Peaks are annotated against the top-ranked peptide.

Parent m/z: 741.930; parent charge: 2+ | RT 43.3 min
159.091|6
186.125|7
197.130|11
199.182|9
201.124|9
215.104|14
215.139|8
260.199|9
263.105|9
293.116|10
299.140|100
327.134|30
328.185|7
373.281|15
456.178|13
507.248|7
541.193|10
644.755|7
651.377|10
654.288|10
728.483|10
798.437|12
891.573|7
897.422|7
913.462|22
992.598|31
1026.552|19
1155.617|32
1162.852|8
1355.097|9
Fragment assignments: 215.104 [b2] | 260.199 [y2] | 328.185 [b3] | 373.281 [y3] | 728.483 [y6] | 992.598 [y8]
Candidates: {"VDIYTYELLILK": "99%"}
PTMs: none
Share of listed intensity explained: 19%
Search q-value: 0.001
Precursor neutral mass: 1481.845 Da
Likely also present: YYEIDFYDLLK (2+), giving 327.134 [b2] | 456.178 [b3] | 798.437 [y6] | 913.462 [y7] | 1026.552 [y8]

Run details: Sample details: organism: Plasmodium falciparum; strain: NF54; extract: streptavidin pull-down of biotinylated proteins; method: nanoLC-MS/MS Orbitrap Exploris 480 DDA positive mode. Digestion: trypsin. Fragmentation = HCD.